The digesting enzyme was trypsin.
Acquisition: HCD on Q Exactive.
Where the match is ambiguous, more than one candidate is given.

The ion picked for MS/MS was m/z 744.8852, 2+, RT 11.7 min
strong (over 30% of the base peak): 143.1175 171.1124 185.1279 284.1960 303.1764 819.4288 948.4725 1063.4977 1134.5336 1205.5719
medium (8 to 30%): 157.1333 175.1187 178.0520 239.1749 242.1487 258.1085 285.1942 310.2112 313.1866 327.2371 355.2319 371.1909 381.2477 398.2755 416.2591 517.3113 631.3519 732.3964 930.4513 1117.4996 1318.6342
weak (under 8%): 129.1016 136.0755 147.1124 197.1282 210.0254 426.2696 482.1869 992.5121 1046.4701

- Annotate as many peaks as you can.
  143.1175 -> a2; 157.1333 -> LA-CO internal; 171.1124 -> b2; 175.1187 -> y1; 185.1279 -> LA internal; 242.1487 -> IGA internal; 258.1085 -> AAD internal; 284.1960 -> b3; 303.1764 -> y3; 327.2371 -> a4; 355.2319 -> b4; 371.1909 -> LAAD internal; 398.2755 -> a5; 416.2591 -> y4; 426.2696 -> b5; 517.3113 -> y5; 631.3519 -> y6; 732.3964 -> y7; 819.4288 -> y8; 948.4725 -> y9; 1046.4701 -> y10-NH3; 1063.4977 -> y10; 1117.4996 -> y11-NH3; 1134.5336 -> y11; 1205.5719 -> y12

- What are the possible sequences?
  GILAADESTNTIGAR (confidence 0.99)

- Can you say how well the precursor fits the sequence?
  We calculate m/z 744.8863, so the error is -1.4 ppm.